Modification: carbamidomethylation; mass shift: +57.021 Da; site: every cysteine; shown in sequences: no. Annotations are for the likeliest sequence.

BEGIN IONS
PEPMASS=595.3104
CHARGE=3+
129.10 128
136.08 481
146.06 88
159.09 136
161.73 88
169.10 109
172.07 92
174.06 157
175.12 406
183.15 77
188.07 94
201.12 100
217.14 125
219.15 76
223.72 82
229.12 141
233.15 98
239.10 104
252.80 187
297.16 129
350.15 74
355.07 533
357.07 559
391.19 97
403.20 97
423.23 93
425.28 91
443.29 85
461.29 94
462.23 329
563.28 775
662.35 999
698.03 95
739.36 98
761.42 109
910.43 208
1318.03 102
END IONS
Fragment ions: [(175.12, "y1"), (391.19, "y3"), (462.23, "y4"), (563.28, "y5"), (662.35, "y6"), (761.42, "y7"), (172.07, "b2"), (910.43, "b9"), (169.10, "internal-PA"), (201.12, "internal-VT"), (229.12, "internal-ID"), (297.16, "internal-PAQ")]
Sequence: GNPAQDVIDLVVTATDR
How sure: 99%
Calculated mass: 1782.9112 Da
Precursor mass error: -1.0 ppm
Bonds covered: 8 of 16
Observed mass: 1782.909 Da

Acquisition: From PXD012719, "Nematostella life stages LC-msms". The sample material stems from Nematostella vectensis. Enzyme: trypsin. MS instrument: Q Exactive. The software merged each recognised isotope cluster into one peak at charge 1.